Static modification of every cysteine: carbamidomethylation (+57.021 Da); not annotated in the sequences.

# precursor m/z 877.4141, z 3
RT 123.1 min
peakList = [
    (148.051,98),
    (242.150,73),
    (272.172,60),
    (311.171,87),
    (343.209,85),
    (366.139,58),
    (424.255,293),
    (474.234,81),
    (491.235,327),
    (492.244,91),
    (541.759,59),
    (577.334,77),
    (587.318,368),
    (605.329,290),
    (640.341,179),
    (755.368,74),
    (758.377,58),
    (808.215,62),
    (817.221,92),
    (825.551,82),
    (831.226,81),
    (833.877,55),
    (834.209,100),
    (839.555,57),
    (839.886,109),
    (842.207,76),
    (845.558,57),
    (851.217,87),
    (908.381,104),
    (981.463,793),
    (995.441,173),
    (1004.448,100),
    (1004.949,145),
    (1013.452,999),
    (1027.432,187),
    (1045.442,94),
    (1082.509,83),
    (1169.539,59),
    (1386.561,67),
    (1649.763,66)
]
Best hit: GAIYSIPISEDGGGGSSTPEDPAEAPR
Conf.: 90%
PTMs: none
Formula: C111H172N30O44
Precursor error: +2.3 ppm
Matched intensity: 68%
Bonds covered: 11 of 26
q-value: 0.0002
From protein: Brevican core protein (Bcan, Q61361)
Position in protein: 398-424
Protein's organism: Mus musculus
Measured neutral mass: 2629.220 Da
Order not shown by the fragments: G1-I3, Y4-S5, P7-I8, S9-S16, P19-E20, P22-E24, P26-R27
Explained peaks:
b3 242.150
y2 272.172
y3 343.209
b5-H2O 474.234
y9++ 491.235
b5 492.244
y10++ 541.759
a6 577.334
b6-H2O 587.318
b6 605.329
y6 640.341
y7 755.368
y19++ 908.381
y9 981.463
y21-H2O++ 1004.448
y21-NH3++ 1004.949
y21++ 1013.452
y10 1082.509
y11 1169.539
b18 1649.763

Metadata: Conditions of this sample: organism: Mus musculus; material: brain; treatment: untreated; extract: C18 desalting, MAX then HILIC glycopeptide enrichment. Digestion enzyme: trypsin. Fragmentation by HCD; spectra measured on Orbitrap Fusion Lumos.